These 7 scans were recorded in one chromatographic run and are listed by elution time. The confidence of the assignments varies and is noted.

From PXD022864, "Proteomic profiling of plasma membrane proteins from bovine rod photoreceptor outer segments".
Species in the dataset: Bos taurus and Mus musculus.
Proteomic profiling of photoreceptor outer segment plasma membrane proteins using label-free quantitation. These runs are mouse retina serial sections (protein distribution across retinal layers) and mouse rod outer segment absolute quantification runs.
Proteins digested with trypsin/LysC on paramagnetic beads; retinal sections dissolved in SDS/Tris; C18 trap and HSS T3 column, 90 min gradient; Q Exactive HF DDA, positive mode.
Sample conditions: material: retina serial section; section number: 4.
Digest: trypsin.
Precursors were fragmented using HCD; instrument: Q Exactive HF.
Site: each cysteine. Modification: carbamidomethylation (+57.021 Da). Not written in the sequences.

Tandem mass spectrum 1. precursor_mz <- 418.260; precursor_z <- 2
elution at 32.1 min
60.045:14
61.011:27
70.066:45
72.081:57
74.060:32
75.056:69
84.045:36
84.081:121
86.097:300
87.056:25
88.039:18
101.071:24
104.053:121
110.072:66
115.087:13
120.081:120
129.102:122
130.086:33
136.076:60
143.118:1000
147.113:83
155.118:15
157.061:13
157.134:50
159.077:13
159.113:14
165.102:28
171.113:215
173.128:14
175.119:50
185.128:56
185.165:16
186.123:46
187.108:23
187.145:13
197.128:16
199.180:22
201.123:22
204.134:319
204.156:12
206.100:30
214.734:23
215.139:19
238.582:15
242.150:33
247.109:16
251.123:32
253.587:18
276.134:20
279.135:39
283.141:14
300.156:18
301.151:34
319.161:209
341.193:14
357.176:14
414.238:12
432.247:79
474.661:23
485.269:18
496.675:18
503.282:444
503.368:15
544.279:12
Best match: no peptide assigned

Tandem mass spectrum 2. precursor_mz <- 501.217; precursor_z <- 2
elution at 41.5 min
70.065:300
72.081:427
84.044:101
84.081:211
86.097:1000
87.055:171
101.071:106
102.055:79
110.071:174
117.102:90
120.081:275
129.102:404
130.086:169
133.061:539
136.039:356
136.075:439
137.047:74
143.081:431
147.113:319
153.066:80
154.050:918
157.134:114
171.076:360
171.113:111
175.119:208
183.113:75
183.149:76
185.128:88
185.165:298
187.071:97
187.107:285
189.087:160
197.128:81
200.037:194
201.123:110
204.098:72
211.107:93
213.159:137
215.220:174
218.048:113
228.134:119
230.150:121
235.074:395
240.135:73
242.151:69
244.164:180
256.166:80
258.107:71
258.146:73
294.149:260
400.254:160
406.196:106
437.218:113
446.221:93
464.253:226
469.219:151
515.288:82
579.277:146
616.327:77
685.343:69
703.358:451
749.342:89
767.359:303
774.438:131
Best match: SM(ox)STDGLM(ox)K (prob. 0.99)
Intensity explained: 37%; Backbone bonds with an ion: 5 of 8
Annotation:
147.11: y1
294.15: y2
464.25: y4
579.28: y5
767.36: y7
235.07: b2
129.10: y1-H2O
130.09: y1-NH3
230.15: y2-CH4SO
400.25: y4-CH4SO
616.33: y6-CH4SO
703.36: y7-CH4SO
749.34: y7-H2O
171.08: b2-CH4SO
258.11: b3-CH4SO
469.22: precursor-CH4SO++
84.08: imm. K-NH3
86.10: imm. L/I

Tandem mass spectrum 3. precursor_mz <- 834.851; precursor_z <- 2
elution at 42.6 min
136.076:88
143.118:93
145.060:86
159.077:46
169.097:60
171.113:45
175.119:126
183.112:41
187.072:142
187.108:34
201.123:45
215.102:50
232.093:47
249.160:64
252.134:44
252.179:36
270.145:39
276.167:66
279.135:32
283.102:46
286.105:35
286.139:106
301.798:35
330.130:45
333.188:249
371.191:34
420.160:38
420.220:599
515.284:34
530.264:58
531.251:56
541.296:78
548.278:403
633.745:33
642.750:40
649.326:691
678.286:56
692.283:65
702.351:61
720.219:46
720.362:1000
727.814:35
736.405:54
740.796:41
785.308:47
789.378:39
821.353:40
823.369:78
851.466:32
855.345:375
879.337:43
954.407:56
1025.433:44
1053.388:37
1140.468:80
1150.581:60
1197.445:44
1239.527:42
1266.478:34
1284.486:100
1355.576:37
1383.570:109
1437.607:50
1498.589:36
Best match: no reliable match

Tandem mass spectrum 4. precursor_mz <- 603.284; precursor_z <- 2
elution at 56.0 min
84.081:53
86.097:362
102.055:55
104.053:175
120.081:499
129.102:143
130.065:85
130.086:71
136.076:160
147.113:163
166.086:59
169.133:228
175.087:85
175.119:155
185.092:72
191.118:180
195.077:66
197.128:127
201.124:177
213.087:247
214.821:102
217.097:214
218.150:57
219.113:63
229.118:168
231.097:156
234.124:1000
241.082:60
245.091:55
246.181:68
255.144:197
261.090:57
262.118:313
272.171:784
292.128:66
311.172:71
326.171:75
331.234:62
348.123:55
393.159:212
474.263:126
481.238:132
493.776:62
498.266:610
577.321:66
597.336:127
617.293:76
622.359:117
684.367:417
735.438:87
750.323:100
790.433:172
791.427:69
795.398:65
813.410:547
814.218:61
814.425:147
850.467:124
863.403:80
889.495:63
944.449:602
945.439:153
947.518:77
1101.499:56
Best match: none found

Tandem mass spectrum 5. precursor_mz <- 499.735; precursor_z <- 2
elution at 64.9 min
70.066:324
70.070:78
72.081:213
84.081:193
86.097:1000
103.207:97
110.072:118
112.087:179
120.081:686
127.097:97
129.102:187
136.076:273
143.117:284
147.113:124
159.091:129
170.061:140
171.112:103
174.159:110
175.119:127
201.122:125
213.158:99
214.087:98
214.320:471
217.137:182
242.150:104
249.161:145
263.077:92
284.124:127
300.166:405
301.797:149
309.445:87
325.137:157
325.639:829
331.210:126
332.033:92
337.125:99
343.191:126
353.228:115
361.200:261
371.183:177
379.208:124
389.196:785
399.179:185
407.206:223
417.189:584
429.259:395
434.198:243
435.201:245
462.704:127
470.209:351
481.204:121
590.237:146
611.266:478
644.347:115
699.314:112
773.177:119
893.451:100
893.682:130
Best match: no confident match

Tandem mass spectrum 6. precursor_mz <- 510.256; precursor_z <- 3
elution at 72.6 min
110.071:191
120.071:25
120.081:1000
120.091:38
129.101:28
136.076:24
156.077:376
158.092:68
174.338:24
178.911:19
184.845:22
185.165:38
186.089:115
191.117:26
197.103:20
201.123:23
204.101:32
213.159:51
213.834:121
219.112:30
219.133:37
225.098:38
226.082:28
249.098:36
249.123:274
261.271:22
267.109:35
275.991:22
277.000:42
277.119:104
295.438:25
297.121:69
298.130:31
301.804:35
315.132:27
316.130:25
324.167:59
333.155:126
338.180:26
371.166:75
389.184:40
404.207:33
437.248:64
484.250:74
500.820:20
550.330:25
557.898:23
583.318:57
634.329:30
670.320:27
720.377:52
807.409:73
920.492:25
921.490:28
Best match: unknown

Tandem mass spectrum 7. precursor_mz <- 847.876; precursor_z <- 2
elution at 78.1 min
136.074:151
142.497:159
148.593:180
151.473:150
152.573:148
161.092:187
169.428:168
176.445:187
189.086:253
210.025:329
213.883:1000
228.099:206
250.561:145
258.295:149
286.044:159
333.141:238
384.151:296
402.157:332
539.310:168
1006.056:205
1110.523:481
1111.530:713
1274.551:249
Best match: no confident match